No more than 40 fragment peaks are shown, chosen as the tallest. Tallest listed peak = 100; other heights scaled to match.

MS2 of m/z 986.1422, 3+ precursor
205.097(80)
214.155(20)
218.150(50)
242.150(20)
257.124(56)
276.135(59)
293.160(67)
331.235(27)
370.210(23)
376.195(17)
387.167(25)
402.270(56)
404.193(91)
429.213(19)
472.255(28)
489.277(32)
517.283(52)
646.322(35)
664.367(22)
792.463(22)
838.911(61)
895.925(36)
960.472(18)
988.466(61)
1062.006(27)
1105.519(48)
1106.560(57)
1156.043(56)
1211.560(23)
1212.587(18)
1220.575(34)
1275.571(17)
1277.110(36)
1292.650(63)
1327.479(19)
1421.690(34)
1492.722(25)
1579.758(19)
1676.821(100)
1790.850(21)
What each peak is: 205.097: b2 | 214.155: int. QL-CO | 218.150: y2 | 242.150: int. QL | 257.124: int. GAQ | 276.135: b3 | 331.235: y3 | 370.210: int. GAQL | 387.167: b4-NH3 | 402.270: y4 | 404.193: b4 | 517.283: b5 | 646.322: b6 | 664.367: y6 | 792.463: y7 | 838.911: y16^2+ | 895.925: y17^2+ | 988.466: y19^2+ | 1062.006: y20^2+ | 1105.519: y21^2+ | 1156.043: y22^2+ | 1211.560: b23-H2O^2+ | 1277.110: y24^2+ | 1292.650: y12 | 1421.690: y13 | 1492.722: y14 | 1579.758: y15 | 1676.821: y16 | 1790.850: y17
Best candidate: FGAQLETSFGQNPSAEGEGQEKFDALAK
Confidence in the match: good
Mods: none | Formula: C129H194N34O46 | Monoisotopic mass: 2955.3886 Da | Share of listed intensity explained: 79% | From protein: Amino acid/amide ABC transporter substrate-binding protein, HAAT family (Pden_3932, A1B904) | Species: Paracoccus denitrificans | Neutral mass: 2955.405 Da | Order not fixed by the main ion series: F1-G2, G10-Q11, G17-E21, F23-D24, A27-K28

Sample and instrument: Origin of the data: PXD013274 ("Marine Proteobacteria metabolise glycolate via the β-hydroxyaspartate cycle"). Sample: Paracoccus denitrificans PD1222. Experimental condition: strain: PD1222; material: cells; time: mid-exponential phase; extract: SDS lysate, tryptic peptides (SP3). Digest: trypsin. The instrument used was Q Exactive.